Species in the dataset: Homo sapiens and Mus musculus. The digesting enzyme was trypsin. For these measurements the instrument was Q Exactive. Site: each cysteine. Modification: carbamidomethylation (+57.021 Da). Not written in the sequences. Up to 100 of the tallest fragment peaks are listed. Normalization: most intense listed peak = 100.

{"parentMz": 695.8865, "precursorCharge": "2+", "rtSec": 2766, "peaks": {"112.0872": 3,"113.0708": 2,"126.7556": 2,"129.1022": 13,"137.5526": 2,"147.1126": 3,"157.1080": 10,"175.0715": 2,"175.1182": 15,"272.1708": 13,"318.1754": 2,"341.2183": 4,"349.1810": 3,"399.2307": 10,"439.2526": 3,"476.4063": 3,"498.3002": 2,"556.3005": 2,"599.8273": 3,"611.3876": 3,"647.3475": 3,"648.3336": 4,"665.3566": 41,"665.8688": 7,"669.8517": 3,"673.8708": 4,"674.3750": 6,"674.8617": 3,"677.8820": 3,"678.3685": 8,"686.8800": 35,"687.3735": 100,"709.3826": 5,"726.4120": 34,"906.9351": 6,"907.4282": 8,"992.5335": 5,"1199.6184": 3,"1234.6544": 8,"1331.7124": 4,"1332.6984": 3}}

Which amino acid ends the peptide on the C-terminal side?
R (arginine).

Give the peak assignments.
y1 +R = 175.1182, y3 +SS = 349.1810, y6 +STK = 665.3566, y9 +VLD = 992.5335, y11 +LE = 1234.6544, b3 +RLE = 399.2307, b4 +V = 498.3002, b5 +L = 611.3876, b6 +D = 726.4120, y1-H2O = 157.1080, y6-H2O = 647.3475, y6-NH3 = 648.3336, b6-NH3 = 709.3826, b10-H2O^2 = 556.3005, b11-NH3 = 1199.6184, b11-H2O^2 = 599.8273, prec-H2O^2 = 686.8800, prec-NH3^2 = 687.3735, internal SS = 175.0715, immonium R-NH3 = 112.0872

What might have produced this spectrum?
RLEVLDSTKSSR
Confidence: 99%

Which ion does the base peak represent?
m/z 687.3735 is identified as prec-NH3^2, representing the whole peptide after loss of ammonia.